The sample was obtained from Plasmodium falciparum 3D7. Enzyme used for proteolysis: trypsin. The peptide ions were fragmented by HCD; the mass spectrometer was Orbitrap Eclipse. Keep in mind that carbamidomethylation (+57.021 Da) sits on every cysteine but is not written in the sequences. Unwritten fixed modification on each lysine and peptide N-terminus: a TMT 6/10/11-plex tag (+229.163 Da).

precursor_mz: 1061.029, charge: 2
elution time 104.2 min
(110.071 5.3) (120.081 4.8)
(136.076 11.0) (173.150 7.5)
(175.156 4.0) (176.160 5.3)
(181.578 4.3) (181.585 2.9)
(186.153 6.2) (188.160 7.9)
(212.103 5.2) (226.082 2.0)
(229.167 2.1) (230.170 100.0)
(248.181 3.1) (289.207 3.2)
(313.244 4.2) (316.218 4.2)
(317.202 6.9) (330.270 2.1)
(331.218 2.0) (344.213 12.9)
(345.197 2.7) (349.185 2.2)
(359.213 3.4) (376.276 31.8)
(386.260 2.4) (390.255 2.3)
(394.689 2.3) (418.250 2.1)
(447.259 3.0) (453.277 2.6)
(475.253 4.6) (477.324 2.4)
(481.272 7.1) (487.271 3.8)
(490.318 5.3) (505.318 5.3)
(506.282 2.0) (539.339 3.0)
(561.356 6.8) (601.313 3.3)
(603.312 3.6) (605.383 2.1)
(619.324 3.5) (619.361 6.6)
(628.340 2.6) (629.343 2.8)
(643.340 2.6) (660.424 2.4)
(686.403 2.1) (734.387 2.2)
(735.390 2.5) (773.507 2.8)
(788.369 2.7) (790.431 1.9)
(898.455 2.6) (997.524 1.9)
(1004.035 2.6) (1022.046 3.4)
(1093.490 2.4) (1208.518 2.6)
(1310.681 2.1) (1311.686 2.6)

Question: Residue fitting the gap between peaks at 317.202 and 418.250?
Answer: gap=101.048; residue=threonine (T); residue mass=101.048

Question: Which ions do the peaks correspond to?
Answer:
376.276  y1
505.318  y2
619.361  y3
734.387  y4
317.202  b1
418.250  b2
619.324  b4
487.271  b3-H2O
601.313  b4-H2O
289.207  a1
390.255  a2
136.076  imm. Y
230.170  tag ion

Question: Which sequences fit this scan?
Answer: STSNIGIELY[Phospho]DNEK
Chance of being right: 0.90
Also possible: STS[Phospho]NIGIELYDNEK, probability 0.05

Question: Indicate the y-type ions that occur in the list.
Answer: y1, y2, y3 and y4.